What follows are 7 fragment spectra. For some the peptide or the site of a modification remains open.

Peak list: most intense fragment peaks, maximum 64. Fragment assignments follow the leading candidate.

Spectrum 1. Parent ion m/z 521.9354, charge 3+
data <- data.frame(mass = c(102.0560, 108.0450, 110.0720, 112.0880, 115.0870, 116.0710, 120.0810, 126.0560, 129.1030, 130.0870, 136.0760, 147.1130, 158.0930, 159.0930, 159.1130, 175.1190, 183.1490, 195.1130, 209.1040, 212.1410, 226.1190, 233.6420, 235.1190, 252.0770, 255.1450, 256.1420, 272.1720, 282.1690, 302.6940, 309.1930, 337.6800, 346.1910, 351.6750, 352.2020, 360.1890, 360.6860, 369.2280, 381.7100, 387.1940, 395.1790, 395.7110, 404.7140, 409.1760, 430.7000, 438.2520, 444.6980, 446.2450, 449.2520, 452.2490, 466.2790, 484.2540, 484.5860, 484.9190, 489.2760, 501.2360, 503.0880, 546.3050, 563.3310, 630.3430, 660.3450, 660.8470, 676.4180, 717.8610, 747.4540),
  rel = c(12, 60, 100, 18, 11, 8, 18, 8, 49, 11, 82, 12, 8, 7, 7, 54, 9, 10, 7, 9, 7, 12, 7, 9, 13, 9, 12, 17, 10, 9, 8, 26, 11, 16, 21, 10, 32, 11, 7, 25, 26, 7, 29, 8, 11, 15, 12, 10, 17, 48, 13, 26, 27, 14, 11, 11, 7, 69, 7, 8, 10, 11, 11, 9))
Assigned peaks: 102.0560 imm. E, 110.0720 imm. H, 112.0880 imm. R-NH3, 158.0930 y1-NH3, 175.1190 y1, 195.1130 internal-PP, 209.1040 internal-AH, 233.6420 y4^2, 255.1450 y2-NH3, 256.1420 b4-H3PO4^2, 272.1720 y2, 282.1690 y5^2, 352.2020 y3-NH3, 360.1890 b6-H3PO4^2, 369.2280 y3, 395.7110 b7-H3PO4^2, 409.1760 b6^2, 444.6980 b7^2, 449.2520 y4-NH3, 452.2490 b8-H3PO4^2, 466.2790 y4, 489.2760 precursor-H3PO4^3, 501.2360 b8^2, 546.3050 y5-NH3, 563.3310 y5, 676.4180 y6, 747.4540 y7
Sequence: RRES[Phospho]AHALPPPPR
Assignment confidence: 0.99
Competing matches: none close
Modified residues: phosphorylation on S4
Calculated monoisotopic mass: 1562.7831 Da
Share of listed intensity explained: 51%
Bond coverage: 7 of 12
Species: Neurospora crassa
Residues the ladder does not order: R1-H6

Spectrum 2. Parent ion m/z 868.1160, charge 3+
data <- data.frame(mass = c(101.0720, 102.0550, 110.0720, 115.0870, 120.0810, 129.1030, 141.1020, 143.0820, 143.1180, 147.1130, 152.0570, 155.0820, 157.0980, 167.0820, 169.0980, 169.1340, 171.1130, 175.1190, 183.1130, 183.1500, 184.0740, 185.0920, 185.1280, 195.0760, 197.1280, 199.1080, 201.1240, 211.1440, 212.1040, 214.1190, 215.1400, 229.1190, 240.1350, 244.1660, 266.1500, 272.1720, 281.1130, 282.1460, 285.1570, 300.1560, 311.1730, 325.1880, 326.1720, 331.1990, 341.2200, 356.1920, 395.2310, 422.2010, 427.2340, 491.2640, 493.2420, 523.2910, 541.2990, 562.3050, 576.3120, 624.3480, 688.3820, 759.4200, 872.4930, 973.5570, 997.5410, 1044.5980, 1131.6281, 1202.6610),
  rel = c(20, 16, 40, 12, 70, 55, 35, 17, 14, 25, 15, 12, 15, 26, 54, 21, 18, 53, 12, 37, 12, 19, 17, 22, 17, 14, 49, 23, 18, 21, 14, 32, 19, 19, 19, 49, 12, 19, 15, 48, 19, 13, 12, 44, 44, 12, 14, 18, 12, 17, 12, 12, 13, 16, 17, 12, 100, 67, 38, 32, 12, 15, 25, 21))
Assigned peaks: 101.0720 imm. Q, 102.0550 a1, 175.1190 y1, 201.1240 a2, 229.1190 b2, 240.1350 internal-APA, 282.1460 b3-H2O, 300.1560 b3, 325.1880 internal-PVQ, 395.2310 b4-H2O, 523.2910 b6-H2O, 541.2990 b6, 688.3820 y6, 759.4200 y7, 973.5570 y9, 1044.5980 y10, 1131.6281 y11, 1202.6610 y12
Sequence: EVALAGLSAPS[Phospho]PVQASATLAPAMTLR
Assignment confidence: 0.75
Competing matches: EVALAGLS[Phospho]APSPVQASATLAPAMTLR [0.15]
Positional isomers that this scan does not fully resolve.
Species: Neurospora crassa

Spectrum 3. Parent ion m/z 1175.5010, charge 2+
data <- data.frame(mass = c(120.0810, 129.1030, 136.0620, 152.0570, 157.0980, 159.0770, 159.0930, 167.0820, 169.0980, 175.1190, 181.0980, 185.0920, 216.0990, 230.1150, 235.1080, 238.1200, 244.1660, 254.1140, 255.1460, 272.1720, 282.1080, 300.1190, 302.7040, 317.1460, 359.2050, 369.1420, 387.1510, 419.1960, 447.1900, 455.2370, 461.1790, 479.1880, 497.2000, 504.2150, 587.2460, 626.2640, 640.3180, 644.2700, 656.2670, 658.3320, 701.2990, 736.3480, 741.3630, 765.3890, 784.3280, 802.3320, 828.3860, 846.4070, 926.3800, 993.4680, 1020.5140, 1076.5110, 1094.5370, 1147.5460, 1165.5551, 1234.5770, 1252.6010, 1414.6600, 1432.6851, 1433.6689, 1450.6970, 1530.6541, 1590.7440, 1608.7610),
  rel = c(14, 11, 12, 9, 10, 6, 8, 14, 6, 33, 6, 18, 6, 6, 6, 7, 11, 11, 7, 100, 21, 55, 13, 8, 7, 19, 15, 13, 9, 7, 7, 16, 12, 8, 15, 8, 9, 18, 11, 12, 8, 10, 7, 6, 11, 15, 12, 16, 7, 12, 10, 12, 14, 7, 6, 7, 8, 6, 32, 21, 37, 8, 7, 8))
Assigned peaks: 120.0810 imm. F, 157.0980 internal-SP-CO, 159.0770 internal-AS, 167.0820 internal-SP-H2O, 175.1190 y1, 185.0920 internal-SP, 216.0990 b3, 235.1080 internal-FS, 255.1460 y2-NH3, 272.1720 y2, 359.2050 y3, 455.2370 y4-H2O, 497.2000 b6-H3PO4, 640.3180 y6-H2O, 644.2700 b7-H3PO4, 658.3320 y6, 701.2990 b8-H3PO4, 741.3630 y7-H2O, 802.3320 b9-H3PO4, 828.3860 y8-H2O, 846.4070 y8, 993.4680 y9, 1076.5110 y10-H2O, 1094.5370 y10, 1147.5460 y11-H2O, 1165.5551 y11, 1234.5770 y12-H2O, 1252.6010 y12, 1432.6851 y14-H2O, 1433.6689 y14-NH3, 1450.6970 y14, 1590.7440 y16-H2O, 1608.7610 y16
Sequence: GASPS[Phospho]DFGTPTSATFSTGQNSPR
Assignment confidence: 0.70
Competing matches: GAS[Phospho]PSDFGTPTSATFSTGQNSPR [0.20]; GASPSDFGT[Phospho]PTSATFSTGQNSPR [0.05]
Positional isomers that this scan does not fully resolve.
Species: Neurospora crassa

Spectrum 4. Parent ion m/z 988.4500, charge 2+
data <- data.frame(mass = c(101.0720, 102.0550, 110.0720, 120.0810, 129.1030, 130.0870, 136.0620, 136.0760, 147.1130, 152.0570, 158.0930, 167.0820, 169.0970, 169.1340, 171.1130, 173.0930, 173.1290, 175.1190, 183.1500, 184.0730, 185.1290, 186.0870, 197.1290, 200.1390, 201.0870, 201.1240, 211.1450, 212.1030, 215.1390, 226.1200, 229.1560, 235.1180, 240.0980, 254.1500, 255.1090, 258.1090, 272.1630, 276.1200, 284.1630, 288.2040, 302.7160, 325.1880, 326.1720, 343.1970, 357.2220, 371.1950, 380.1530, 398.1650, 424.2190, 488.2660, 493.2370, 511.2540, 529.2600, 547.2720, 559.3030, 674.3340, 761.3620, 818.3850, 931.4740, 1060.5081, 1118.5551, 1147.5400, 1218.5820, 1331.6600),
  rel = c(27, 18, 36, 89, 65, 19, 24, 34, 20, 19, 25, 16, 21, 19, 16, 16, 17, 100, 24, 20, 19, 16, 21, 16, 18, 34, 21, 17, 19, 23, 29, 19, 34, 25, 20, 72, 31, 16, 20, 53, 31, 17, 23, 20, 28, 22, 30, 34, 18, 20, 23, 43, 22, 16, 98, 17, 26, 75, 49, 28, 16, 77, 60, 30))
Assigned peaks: 102.0550 imm. E, 158.0930 y1-NH3, 171.1130 internal-LG, 173.1290 internal-LS-CO, 175.1190 y1, 185.1290 internal-AL, 197.1290 internal-TL-H2O, 201.1240 internal-LS, 215.1390 internal-TL, 254.1500 internal-LSA-H2O, 258.1090 b3-H2O, 272.1630 internal-LSA, 276.1200 b3, 288.2040 y2, 343.1970 internal-SALA, 357.2220 y3-H3PO4, 371.1950 b4-H2O, 488.2660 y4-H3PO4, 529.2600 b6-H2O, 547.2720 b6, 559.3030 y5-H3PO4, 674.3340 y6-H3PO4, 761.3620 y7-H3PO4, 818.3850 y8-H3PO4, 931.4740 y9-H3PO4, 1060.5081 y10-H3PO4, 1147.5400 y11-H3PO4, 1218.5820 y12-H3PO4, 1331.6600 y13-H3PO4
Sequence: SSTLSALASELGSDAMS[Phospho]IR
Assignment confidence: 0.90
Competing matches: none close
Modified residues: phosphorylation on S17
Calculated monoisotopic mass: 1974.8969 Da
Share of listed intensity explained: 54%
Bond coverage: 4 of 18
Species: Neurospora crassa
Residues the ladder does not order: S1-T3, L4-A6, L7-S17

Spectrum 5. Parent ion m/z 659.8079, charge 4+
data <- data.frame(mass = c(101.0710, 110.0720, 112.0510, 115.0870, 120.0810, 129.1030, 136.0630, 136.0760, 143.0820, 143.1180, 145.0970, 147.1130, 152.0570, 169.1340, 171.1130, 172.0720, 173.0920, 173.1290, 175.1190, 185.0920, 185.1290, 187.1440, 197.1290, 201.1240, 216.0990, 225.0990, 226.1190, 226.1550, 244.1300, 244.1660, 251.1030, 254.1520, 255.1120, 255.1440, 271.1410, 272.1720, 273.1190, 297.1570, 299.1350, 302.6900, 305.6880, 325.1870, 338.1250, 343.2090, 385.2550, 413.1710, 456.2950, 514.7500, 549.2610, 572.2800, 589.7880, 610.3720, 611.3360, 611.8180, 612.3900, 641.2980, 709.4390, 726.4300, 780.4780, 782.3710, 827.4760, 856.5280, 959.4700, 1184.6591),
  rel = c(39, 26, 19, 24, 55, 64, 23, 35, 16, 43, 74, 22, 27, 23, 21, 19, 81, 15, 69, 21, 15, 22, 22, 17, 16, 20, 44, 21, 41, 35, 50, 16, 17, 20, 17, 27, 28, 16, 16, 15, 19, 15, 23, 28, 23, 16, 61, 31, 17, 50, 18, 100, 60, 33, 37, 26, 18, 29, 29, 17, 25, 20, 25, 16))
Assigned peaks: 101.0710 imm. Q, 110.0720 imm. H, 120.0810 imm. F, 172.0720 b2, 175.1190 y1, 255.1120 b3-H2O, 273.1190 b3, 514.7500 y9-H3PO4^2, 959.4700 y8
Sequence: GNTLASIASVPSNNPSS[Phospho]PTQSHFSR
Assignment confidence: 0.45
Competing matches: none close

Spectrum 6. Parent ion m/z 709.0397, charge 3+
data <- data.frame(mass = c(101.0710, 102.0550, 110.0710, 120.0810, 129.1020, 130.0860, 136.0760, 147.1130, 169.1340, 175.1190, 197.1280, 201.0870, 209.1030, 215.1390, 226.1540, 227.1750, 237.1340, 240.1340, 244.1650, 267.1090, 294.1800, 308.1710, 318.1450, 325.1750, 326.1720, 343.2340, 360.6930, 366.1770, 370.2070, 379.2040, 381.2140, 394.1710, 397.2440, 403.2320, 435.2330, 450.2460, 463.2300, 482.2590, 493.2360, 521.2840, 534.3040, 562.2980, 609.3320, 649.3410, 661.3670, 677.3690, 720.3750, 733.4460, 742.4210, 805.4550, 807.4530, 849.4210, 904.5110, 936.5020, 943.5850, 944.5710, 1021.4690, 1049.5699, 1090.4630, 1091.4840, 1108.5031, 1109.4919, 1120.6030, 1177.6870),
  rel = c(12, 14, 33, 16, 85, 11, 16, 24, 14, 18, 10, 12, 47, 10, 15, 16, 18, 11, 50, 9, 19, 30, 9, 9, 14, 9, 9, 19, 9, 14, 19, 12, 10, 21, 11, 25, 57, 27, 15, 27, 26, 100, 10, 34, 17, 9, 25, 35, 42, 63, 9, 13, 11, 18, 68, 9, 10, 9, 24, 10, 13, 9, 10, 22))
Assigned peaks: 101.0710 imm. Q, 102.0550 imm. E, 110.0710 imm. H, 129.1020 y1-H2O, 130.0860 y1-NH3, 147.1130 y1, 209.1030 b2, 226.1540 y2-H2O, 244.1650 y2, 308.1710 b3, 325.1750 b7^2, 326.1720 internal-PVE, 343.2340 y3, 360.6930 b8^2, 366.1770 internal-VEH, 379.2040 b4, 397.2440 internal-SLVP, 403.2320 y7^2, 450.2460 b5, 463.2300 internal-PVEH, 521.2840 b6, 562.2980 internal-PVEHV, 609.3320 y5, 649.3410 b7, 720.3750 b8, 805.4550 y7, 849.4210 b9, 1021.4690 b11, 1091.4840 b12-NH3, 1108.5031 b12
Sequence: AHVAAAQAEDGSLVPVEHVPK
Assignment confidence: 0.99
Competing matches: none close
Modified residues: none
Calculated monoisotopic mass: 2124.0964 Da
Share of listed intensity explained: 58%
Bond coverage: 15 of 20
Species: Neurospora crassa
Residues the ladder does not order: A1-H2, D10-G11, L13-V14, P15-V16, E17-H18

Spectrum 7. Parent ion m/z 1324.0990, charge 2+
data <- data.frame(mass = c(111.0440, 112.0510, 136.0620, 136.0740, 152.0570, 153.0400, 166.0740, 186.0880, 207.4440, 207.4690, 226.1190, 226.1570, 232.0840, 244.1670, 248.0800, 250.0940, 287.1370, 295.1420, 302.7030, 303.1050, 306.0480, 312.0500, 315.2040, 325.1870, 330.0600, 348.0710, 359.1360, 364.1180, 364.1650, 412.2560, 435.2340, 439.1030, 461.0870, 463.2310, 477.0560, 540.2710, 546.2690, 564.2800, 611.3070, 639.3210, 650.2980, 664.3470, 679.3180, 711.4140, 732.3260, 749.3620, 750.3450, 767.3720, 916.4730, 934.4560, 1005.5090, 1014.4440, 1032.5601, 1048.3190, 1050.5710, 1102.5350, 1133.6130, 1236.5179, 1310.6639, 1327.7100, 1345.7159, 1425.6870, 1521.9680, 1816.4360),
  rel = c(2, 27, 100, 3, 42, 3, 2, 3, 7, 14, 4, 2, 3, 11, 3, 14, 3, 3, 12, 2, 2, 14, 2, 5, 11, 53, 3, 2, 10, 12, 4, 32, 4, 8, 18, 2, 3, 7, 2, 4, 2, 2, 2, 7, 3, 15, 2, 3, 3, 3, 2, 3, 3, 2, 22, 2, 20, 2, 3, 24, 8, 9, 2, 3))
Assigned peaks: 186.0880 b2, 226.1570 y2-H2O, 244.1670 y2, 287.1370 b3, 315.2040 y3, 412.2560 y4, 711.4140 y7, 767.3720 b8-H3PO4, 1005.5090 y19^2, 1050.5710 y10, 1133.6130 y11-H3PO4, 1327.7100 y13-H3PO4, 1425.6870 y13
Sequence: NATSS[Phospho]PQVTNAAPPT[Phospho]PNQGNKPAPK
Assignment confidence: 0.45
Competing matches: NATS[Phospho]SPQVTNAAPPT[Phospho]PNQGNKPAPK [0.40]
Positional isomers that this scan does not fully resolve.
Species: Neurospora crassa

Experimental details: The sample was taken from Neurospora crassa. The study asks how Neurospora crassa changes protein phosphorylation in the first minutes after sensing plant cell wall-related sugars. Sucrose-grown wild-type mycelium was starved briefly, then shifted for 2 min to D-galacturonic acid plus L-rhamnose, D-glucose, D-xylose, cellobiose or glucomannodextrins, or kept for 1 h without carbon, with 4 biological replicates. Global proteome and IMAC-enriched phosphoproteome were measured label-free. The protease here was trypsin. Acquisition was done on Q Exactive.